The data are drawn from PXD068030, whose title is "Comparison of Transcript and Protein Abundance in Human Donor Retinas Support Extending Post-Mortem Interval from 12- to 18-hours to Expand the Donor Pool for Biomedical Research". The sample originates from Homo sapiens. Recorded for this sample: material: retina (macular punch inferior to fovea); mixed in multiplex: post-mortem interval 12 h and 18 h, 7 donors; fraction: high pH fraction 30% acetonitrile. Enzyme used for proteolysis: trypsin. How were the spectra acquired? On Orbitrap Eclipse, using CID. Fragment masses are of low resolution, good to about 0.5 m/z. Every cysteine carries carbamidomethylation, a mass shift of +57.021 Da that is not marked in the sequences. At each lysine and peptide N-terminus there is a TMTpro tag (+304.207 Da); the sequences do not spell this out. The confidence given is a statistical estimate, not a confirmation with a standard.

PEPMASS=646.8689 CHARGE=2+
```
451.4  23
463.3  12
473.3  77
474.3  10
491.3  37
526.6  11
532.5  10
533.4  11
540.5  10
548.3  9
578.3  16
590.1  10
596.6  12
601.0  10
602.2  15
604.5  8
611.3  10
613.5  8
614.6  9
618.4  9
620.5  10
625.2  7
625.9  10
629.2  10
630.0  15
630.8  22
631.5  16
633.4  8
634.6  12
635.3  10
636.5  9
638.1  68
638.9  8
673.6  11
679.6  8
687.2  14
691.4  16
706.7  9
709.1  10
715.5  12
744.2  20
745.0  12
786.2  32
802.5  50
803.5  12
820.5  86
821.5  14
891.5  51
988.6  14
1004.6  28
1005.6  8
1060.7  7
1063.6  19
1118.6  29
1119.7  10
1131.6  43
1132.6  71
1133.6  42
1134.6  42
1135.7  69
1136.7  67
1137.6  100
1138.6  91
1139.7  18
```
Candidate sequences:
1. WSLEALNR: firm
Modifications: only the fixed ones; Chemical formula: C52[13C]7H94N14[15N]2O16; Calculated monoisotopic mass: 1291.7209 Da; Mass error: +1.8 ppm; Bond coverage: 7 of 7; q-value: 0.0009; Organism: Homo sapiens; Stretches of unproven order: none
Peak annotations:
463.3  a1
473.3  y4
474.3  y4 iso1
491.3  b1
578.3  b2
602.2  y5
638.1  p-H2O^2
691.4  b3
715.5  y6
802.5  y7
803.5  y7 iso1
820.5  b4
821.5  b4 iso1
891.5  b5
1004.6  b6
1005.6  b6 iso1
1118.6  b7
1119.7  b7 iso1